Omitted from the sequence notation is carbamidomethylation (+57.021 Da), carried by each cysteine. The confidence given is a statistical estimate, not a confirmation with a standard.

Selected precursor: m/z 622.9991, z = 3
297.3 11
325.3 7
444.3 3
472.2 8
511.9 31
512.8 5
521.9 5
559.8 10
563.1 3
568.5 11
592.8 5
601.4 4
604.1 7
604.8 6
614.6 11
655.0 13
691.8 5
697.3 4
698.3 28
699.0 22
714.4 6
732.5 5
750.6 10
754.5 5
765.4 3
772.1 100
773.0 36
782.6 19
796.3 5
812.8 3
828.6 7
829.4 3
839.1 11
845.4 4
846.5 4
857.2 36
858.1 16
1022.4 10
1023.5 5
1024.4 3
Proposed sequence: GPGLFFILPCIDDFKK 90%
Modified residues: only the fixed ones
Calculated monoisotopic mass: 1865.9750 Da
Matched intensity: 56%
Backbone bonds with an ion: 7 of 15
Measured neutral mass: 1865.975 Da
Order not fixed by the main ion series: G1-P2, F6-I7, P9-C10, I11-K16
What each peak is:
297.3 11 a4+
325.3 7 b4+
444.3 3 a5+
472.2 8 b5+
511.9 31 y8++
512.8 5 unassigned
521.9 5 unassigned
559.8 10 unassigned
563.1 3 unassigned
568.5 11 y9++
592.8 5 unassigned
601.4 4 b6-H2O+
604.1 7 unassigned
604.8 6 unassigned
614.6 11 unassigned
655.0 13 unassigned
691.8 5 unassigned
697.3 4 unassigned
698.3 28 y11++
699.0 22 unassigned
714.4 6 unassigned
732.5 5 b7+
750.6 10 unassigned
754.5 5 unassigned
765.4 3 y6+
772.1 100 y12++
773.0 36 unassigned
782.6 19 unassigned
796.3 5 unassigned
812.8 3 unassigned
828.6 7 y13++
829.4 3 unassigned
839.1 11 unassigned
845.4 4 b8+
846.5 4 unassigned
857.2 36 y14++
858.1 16 unassigned
1022.4 10 y8+
1023.5 5 y8+ isotope
1024.4 3 unassigned

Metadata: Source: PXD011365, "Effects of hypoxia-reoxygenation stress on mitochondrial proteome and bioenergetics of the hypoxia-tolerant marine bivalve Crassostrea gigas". The sample was taken from Magallana gigas. Sample conditions: material: gill mitochondria; extract: phosphoprotein-enriched mitochondrial proteins. For digestion, trypsin was used. Fragmentation = CID. Fragment tolerance: 0.5 m/z.